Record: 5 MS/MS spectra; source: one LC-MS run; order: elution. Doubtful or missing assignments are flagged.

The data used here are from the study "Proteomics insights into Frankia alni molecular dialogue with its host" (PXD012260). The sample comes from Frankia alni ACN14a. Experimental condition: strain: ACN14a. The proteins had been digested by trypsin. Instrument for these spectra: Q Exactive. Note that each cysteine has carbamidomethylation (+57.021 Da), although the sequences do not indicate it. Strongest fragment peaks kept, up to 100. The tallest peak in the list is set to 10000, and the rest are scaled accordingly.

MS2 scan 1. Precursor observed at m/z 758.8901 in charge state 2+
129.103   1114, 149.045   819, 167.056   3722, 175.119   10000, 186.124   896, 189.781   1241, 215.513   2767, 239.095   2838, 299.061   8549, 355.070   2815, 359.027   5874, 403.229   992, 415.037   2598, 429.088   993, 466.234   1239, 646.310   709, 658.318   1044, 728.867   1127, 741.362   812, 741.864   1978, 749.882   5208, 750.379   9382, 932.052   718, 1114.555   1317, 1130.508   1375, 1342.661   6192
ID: not identified
Precursor neutral mass: 1515.766 Da

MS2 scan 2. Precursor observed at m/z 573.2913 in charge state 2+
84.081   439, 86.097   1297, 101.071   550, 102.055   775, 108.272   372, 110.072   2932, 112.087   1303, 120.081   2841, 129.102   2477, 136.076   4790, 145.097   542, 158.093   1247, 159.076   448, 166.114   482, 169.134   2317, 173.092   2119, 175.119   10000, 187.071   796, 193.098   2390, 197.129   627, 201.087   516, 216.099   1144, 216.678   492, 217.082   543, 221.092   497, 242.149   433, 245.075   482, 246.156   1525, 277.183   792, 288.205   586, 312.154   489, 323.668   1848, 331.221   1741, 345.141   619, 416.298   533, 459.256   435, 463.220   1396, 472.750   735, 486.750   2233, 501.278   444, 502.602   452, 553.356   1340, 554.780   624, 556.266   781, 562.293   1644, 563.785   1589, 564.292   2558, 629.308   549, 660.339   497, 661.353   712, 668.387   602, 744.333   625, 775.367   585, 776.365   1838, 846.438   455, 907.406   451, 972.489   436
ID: no peptide assigned
Precursor neutral mass: 1144.568 Da

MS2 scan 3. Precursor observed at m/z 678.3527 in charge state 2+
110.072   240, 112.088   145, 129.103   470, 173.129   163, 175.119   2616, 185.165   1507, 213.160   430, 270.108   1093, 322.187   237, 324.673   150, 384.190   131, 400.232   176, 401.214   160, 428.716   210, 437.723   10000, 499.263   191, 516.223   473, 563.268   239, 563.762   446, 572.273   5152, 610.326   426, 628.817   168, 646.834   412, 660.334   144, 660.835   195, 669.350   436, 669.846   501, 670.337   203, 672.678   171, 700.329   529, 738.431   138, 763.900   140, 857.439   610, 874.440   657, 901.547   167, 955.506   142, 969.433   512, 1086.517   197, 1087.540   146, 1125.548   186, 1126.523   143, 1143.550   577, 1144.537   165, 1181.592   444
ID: LRGGDAANLSPER
Confidence: 70%
Close rivals: VIPGDPETTRDR - 5%; anything else - 25%
Different peptides fit this precursor.
Precursor neutral mass: 1354.691 Da
Assignments (top candidate): 112.088 [immonium R-NH3], 175.119 [y1], 384.190 [y3-NH3], 401.214 [y3], 499.263 [b5], 669.350 [prec-H2O²⁺], 669.846 [prec-NH3²⁺], 1086.517 [y11], 1181.592 [b12]

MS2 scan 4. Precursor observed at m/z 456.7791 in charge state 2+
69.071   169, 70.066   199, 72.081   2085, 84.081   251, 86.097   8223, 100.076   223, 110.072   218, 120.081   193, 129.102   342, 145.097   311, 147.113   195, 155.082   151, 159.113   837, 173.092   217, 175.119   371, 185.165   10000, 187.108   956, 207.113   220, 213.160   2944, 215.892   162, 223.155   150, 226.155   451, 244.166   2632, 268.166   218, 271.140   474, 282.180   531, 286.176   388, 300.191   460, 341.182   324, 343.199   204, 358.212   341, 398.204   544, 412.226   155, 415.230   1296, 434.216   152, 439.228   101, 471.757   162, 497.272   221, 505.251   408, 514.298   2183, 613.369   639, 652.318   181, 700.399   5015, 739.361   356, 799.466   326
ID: unassigned
Precursor neutral mass: 911.544 Da

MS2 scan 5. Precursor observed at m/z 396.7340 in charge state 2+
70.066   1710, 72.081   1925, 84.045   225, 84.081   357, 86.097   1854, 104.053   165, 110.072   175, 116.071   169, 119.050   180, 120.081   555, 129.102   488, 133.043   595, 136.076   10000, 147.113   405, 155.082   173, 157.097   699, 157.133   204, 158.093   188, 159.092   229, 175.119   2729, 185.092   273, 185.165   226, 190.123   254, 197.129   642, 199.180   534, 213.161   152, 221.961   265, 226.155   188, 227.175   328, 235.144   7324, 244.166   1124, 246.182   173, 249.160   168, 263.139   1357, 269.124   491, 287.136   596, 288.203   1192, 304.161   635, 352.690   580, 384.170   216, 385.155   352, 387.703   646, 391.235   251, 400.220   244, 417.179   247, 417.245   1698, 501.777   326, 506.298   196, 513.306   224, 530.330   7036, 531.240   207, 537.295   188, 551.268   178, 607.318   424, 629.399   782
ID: no reliable match
Precursor neutral mass: 791.453 Da